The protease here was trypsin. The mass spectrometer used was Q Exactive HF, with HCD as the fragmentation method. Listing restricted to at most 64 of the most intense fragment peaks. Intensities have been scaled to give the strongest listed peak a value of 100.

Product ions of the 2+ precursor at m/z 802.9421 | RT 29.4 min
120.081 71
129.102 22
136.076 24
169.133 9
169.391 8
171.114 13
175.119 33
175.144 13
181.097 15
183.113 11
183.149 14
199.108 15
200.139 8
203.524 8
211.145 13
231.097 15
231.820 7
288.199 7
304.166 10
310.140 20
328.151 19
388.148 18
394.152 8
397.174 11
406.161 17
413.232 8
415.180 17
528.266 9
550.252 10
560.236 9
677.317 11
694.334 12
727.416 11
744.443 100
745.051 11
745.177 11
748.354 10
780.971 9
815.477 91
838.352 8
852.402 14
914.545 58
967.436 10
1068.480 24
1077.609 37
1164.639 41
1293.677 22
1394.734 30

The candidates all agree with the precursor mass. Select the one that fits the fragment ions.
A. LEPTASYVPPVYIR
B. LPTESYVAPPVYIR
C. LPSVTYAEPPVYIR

(B)
b and y ion matches: 4 for A, 11 for B and 5 for C.

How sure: 99%
Peaks accounted for:
136.076: immonium Y
171.114: int VA
175.119: y1
181.097: int PT-H2O
183.149: a2
199.108: int PT
211.145: b2
231.097: int TE
288.199: y2
310.140: int PTE-H2O
328.151: int PTE
415.180: int PTES
528.266: b5
677.317: int PTESYV
727.416: y6-NH3
744.443: y6
815.477: y7
914.545: y8
1077.609: y9
1164.639: y10
1293.677: y11
1394.734: y12